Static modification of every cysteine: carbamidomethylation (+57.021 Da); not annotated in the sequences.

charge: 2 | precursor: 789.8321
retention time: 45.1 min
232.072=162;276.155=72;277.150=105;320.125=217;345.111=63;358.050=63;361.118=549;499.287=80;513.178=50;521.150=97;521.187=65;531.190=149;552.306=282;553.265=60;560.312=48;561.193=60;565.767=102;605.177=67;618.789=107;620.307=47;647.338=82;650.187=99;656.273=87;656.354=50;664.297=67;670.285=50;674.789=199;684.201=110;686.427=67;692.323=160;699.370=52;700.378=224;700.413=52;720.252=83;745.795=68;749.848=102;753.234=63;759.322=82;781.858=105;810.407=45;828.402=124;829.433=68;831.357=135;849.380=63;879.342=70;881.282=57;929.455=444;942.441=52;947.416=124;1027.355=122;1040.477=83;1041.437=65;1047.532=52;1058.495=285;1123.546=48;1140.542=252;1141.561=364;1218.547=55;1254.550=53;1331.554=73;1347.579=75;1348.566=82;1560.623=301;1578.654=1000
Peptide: CAECETEFYIEK
Certainty: highly likely, 90%
Elemental formula: C67H99N15O25S2; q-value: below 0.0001; Neutral mass: 1577.650 Da; Residues whose order the peaks leave open: C1-A2, Y9-I10, E11-K12
Fragment matches: b2 232.072, y2 276.155, b3 361.118, b4 521.150, y4 552.306, EFYI internal 553.265, b5 650.187, y5 699.370, y6-H2O 810.407, y6 828.402, y7 929.455, b8 1027.355, y8-H2O 1040.477, y8 1058.495, y9 1218.547, y10 1347.579

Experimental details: Sample species: Flavobacterium johnsoniae. Experimental condition: medium: CYE medium. Peptides were generated by digestion with trypsin. The data come from timsTOF Pro.